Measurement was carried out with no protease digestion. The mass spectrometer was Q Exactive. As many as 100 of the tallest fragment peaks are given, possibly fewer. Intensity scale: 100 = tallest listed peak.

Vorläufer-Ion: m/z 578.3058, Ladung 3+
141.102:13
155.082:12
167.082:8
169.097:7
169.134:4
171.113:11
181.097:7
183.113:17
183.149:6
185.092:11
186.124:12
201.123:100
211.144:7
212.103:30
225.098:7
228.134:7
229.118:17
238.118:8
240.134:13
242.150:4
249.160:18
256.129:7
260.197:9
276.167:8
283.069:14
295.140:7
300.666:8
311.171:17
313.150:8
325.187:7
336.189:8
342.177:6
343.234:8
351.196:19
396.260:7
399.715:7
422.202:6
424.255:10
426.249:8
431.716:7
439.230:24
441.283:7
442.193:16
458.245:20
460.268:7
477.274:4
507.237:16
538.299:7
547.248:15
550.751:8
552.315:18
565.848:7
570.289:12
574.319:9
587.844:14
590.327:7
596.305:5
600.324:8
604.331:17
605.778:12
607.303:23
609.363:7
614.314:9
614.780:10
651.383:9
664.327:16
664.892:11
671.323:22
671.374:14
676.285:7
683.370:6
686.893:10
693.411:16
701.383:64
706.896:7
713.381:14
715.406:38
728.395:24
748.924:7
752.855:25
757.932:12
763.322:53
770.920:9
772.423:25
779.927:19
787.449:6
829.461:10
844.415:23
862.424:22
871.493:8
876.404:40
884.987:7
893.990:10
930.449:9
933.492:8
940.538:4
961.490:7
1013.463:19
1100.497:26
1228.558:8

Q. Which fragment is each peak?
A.
- y(2), 260.197
- y(5), 604.331
- y(6), 701.383
- y(6)++, 351.196
- y(7), 772.423
- y(8), 871.493
- y(13)+++, 458.245
- b(4), 460.268
- b(5), 607.303
- b(6), 664.327
- b(8), 862.424
- b(8)++, 431.716
- b(9), 961.490
- y(6)-H2O, 683.370
- b(6)-CH4SO, 600.324
- b(8)-H2O, 844.415

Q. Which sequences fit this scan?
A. GRFVM(ox)GPTVAPSQEKL
Est. probability: 0.99